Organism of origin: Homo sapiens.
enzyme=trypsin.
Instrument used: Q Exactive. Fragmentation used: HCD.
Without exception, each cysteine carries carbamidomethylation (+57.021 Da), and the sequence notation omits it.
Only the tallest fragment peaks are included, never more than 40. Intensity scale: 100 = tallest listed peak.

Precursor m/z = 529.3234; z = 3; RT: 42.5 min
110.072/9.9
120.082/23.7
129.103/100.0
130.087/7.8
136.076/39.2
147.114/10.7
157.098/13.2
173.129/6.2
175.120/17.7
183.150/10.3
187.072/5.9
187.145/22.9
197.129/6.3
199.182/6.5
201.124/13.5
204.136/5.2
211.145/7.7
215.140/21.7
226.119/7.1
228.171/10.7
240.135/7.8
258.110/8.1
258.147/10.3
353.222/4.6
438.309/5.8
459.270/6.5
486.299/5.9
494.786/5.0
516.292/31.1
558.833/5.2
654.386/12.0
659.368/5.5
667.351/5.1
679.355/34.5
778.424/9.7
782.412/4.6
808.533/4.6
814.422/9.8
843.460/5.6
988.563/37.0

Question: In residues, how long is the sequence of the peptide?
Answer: It contains 15 residues.

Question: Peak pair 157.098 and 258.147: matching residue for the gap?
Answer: Between the peaks lies a gap of 101.049, matching threonine (T), for which the residue mass is 101.048.

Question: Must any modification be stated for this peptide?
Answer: Nope.

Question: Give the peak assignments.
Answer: 129.103 [a2]; 136.076 [Y immonium]; 157.098 [b2]; 173.129 [int(VT-CO)]; 175.120 [y1]; 183.150 [int(PI-CO)]; 187.145 [int(TI-CO)]; 197.129 [int(TI-H2O)]; 201.124 [int(VT)]; 211.145 [int(PI)]; 215.140 [int(TI)]; 228.171 [int(VK)]; 240.135 [b3-H2O]; 258.147 [b3]; 353.222 [b4-H2O]; 438.309 [int(IVKP)]; 459.270 [y4]; 494.786 [y9^2]; 516.292 [y5]; 558.833 [y10^2]; 679.355 [y6]; 778.424 [y7]; 808.533 [b8]; 988.563 [y9]

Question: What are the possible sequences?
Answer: GVTIVKPIVYGNVAR (prob. 0.99)

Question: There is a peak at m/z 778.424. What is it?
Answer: Assignment for m/z 778.424: y7, i.e. the last 7 residues (VYGNVAR), charge 1+.

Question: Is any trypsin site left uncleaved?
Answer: It has none.

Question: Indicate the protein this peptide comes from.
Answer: YEATS domain-containing protein 4 (YEATS4, O95619), residues 18 to 32.

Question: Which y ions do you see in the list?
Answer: y1, y4, y5, y6, y7, y9 and y10.